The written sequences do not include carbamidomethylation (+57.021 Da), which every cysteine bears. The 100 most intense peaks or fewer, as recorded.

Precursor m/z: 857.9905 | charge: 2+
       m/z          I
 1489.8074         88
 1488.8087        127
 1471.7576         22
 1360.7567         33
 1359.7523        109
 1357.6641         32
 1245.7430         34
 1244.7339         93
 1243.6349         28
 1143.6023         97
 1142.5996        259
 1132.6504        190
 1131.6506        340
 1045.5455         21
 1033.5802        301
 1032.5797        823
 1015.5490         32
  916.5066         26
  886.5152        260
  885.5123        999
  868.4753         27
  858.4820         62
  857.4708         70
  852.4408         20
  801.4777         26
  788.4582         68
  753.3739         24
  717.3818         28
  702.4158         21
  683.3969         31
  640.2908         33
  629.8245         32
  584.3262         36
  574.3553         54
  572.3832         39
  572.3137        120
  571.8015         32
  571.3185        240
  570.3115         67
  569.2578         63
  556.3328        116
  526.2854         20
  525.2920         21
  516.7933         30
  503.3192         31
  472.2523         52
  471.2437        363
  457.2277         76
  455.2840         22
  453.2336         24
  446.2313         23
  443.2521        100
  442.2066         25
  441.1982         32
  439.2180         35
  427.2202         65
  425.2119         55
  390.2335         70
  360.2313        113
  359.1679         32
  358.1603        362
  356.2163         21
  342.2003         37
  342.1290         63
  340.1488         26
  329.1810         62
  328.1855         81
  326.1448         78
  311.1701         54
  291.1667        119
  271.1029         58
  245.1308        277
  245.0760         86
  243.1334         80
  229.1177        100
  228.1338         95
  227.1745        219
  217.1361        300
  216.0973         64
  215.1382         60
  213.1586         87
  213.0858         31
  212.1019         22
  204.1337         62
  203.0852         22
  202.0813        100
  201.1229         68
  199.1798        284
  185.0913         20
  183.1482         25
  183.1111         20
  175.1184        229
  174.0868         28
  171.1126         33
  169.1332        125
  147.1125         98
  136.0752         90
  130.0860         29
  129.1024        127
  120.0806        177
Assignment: ILEDLVFPSEIVGKR, 99%
Calculated mass: 1713.9665 Da | Mass error: -0.0 ppm | Share of listed intensity explained: 62% | Bond coverage: 10 of 14 | Protein match: Small ribosomal subunit protein eS7 (RPS7, P62081) | Protein positions: 129-143 | Taxon: Homo sapiens | Neutral mass: 1713.966 Da | Residues the ladder does not order: S9-E10, I11-V12, G13-K14
Marked peaks: 120.0806: imm(F) | 175.1184: y1 | 185.0913: int. PS | 199.1798: a2 | 201.1229: int. DL-CO | 213.1586: int. LV | 215.1382: int. LE-CO | 227.1745: b2 | 229.1177: int. DL | 243.1334: int. LE | 245.0760: int. ED | 328.1855: int. DLV | 340.1488: int. LED-H2O | 342.2003: int. EIV | 356.2163: b3 | 358.1603: int. LED | 360.2313: y3 | 427.2202: int. PSEI | 453.2336: b4-H2O | 457.2277: int. EDLV | 471.2437: b4 | 516.7933: y9²⁺ | 526.2854: int. PSEIV | 556.3328: a5 | 572.3832: y5 | 584.3262: b5 | 683.3969: b6 | 788.4582: y7 | 885.5123: y8 | 886.5152: y8 iso1 | 1015.5490: y9-NH3 | 1032.5797: y9 | 1033.5802: y9 iso1 | 1131.6506: y10 | 1132.6504: y10 iso1 | 1244.7339: y11 | 1245.7430: y11 iso1 | 1359.7523: y12 | 1360.7567: y12 iso1 | 1488.8087: y13 | 1489.8074: y13 iso1

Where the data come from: The biological material was derived from Homo sapiens. Conditions of this sample: clinical group: rheumatoid arthritis; material: CD4+ T cells; treatment: tocilizumab; time: 4 months; method: LC-MS/MS Q Exactive. The technique used to fragment the peptides was HCD.